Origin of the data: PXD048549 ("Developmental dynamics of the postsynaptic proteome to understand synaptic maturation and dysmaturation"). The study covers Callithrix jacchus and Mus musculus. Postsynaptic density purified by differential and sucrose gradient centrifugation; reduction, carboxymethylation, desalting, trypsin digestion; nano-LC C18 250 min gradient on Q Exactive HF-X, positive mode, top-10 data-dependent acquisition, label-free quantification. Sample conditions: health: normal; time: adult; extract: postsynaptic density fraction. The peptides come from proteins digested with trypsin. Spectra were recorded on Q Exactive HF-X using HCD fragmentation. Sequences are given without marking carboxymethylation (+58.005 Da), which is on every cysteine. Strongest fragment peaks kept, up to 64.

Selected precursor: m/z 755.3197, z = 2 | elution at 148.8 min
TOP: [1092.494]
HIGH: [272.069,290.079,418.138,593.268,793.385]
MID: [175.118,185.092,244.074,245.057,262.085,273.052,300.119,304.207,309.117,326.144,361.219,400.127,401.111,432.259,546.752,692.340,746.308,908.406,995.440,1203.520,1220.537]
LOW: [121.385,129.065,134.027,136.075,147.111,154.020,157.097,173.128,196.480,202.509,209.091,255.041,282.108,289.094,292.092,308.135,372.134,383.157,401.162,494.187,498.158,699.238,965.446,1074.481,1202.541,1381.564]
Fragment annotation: y1 = 175.118, y3 = 361.219, y4 = 432.259, y5 = 593.268, y6 = 692.340, y7 = 793.385, y8 = 908.406, y9 = 995.440, y10 = 1092.494, y10²⁺ = 546.752, y12 = 1381.564, b2 = 290.079, b3 = 418.138, y10-H2O = 1074.481, y11-H2O = 1202.541, y11-NH3 = 1203.520, b2-H2O = 272.069, b2-NH3 = 273.052, b3-H2O = 400.127, b3-NH3 = 401.111, b4-NH3 = 498.158, b6-H2O = 699.238, a2 = 262.085, precursor-H2O²⁺ = 746.308, int PS-CO = 157.097, int PS = 185.092, int PSD-H2O = 282.108, int PSD = 300.119, int PSDT = 401.162
Proposed peptides:
1. QCQPSDTVCASVR | confident
Mods: only the fixed ones
Molecular formula: C58H96N18O25S2
Monoisotopic mass: 1508.6235 Da
Precursor mass error: +0.9 ppm
Explained intensity: 77%
Backbone bonds with an ion: 11 of 12
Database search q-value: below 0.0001
Protein match: Lymphocyte antigen 6H (F7DAF1)
Residues: 230-242
Protein's organism: Callithrix jacchus
Measured neutral mass: 1508.625 Da